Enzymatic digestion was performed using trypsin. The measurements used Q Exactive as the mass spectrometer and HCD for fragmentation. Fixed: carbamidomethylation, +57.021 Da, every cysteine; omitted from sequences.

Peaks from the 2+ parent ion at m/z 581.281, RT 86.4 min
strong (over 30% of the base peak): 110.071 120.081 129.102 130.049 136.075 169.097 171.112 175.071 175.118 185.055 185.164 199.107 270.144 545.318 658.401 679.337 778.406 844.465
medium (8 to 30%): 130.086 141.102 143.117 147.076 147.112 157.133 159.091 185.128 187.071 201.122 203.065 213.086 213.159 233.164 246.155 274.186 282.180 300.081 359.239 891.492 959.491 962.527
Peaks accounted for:
mz,ion
175.118,y1
246.155,y2
359.239,y3
545.318,y4
658.401,y5
844.465,y7
959.491,y8
203.065,b2
185.055,b2-H2O
300.081,b3-H2O
175.071,a2
159.091,Imm-W
Candidates: {"DSDGEIWLAR": "confident"}
Mods: none
Calculated monoisotopic mass: 1160.5462 Da
Cleavages seen: 7 of 9
Neutral mass: 1160.547 Da